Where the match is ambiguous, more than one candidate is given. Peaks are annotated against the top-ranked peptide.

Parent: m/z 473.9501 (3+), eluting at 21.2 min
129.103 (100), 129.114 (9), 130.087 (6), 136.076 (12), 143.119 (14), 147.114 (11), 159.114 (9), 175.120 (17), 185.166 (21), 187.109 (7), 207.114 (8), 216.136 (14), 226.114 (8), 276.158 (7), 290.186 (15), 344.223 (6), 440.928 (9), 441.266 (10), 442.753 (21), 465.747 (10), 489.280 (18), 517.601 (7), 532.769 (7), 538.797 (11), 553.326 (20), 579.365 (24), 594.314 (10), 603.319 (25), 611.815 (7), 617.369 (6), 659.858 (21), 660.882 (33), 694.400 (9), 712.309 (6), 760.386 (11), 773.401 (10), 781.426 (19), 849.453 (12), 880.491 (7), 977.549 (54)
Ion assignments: y_1-H2O 129.103 | Imm-R 129.114 | y_1-NH3 130.087 | Imm-Y 136.076 | y_1 147.114 | a_2 159.114 | b_2 187.109 | y_4²⁺ 290.186 | y_11³⁺ 440.928 | y_11³⁺ 13C 441.266 | y_8²⁺ 489.280 | y_9²⁺ 553.326 | y_4 579.365 | y_10²⁺ 617.369 | y_6 781.426 | y_7 880.491 | y_8 977.549
Rank 1: VSKKPVSDLRYK (99%)
Chemical formula: C64H110N18O18
Theoretical neutral mass: 1418.8245 Da
Error: +2.8 ppm
Cleavages seen: 8 of 11
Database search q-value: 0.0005
Protein: Titin (TTN, A0ABM5EUM0)
Taxon: Pogona vitticeps
Precursor neutral mass: 1418.828 Da

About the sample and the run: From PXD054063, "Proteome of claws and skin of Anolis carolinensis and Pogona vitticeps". Species listed for the study: Anolis carolinensis and Pogona vitticeps. Conditions of this sample: material: back skin. Proteins were proteolysed with trypsin. Instrument: Orbitrap Exploris 480 (fragmentation by HCD).